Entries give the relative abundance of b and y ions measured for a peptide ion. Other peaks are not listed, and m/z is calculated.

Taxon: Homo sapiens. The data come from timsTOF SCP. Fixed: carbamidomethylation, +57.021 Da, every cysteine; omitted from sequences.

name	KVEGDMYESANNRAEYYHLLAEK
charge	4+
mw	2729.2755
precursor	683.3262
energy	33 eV
moz:228.171 | intensity:70 | assignment:b2 / moz:347.193 | intensity:75 | assignment:y3 / moz:355.713 | intensity:61 | assignment:y6^2 / moz:357.213 | intensity:14 | assignment:b3 / moz:412.186 | intensity:84 | assignment:b7^2 /
moz:460.277 | intensity:51 | assignment:y4 / moz:518.777 | intensity:47 | assignment:y8^2 / moz:529.262 | intensity:56 | assignment:b5 / moz:573.361 | intensity:44 | assignment:y5 / moz:660.302 | intensity:45 | assignment:b6 /
moz:710.420 | intensity:30 | assignment:y6 / moz:753.889 | intensity:59 | assignment:y12^2 / moz:823.365 | intensity:20 | assignment:b7 / moz:889.945 | intensity:67 | assignment:y15^2 / moz:929.407 | intensity:44 | assignment:b16^2 /
moz:954.466 | intensity:32 | assignment:y16^2 / moz:1035.998 | intensity:100 | assignment:y17^2

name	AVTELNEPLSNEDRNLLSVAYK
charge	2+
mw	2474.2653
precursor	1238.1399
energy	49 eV
moz:381.213 | intensity:82 | assignment:y3 / moz:480.282 | intensity:27 | assignment:y4 / moz:567.314 | intensity:26 | assignment:y5 / moz:628.330 | intensity:100 | assignment:b6 / moz:757.373 | intensity:67 | assignment:b7 /
moz:1063.626 | intensity:51 | assignment:y9

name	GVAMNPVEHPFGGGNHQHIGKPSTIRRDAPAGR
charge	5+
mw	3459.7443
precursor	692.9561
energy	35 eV
moz:586.294 | intensity:35 | assignment:y6 / moz:741.418 | intensity:42 | assignment:y14^2 / moz:742.395 | intensity:100 | assignment:y7 / moz:866.490 | intensity:65 | assignment:y16^2 / moz:1643.824 | intensity:6 | assignment:b32^2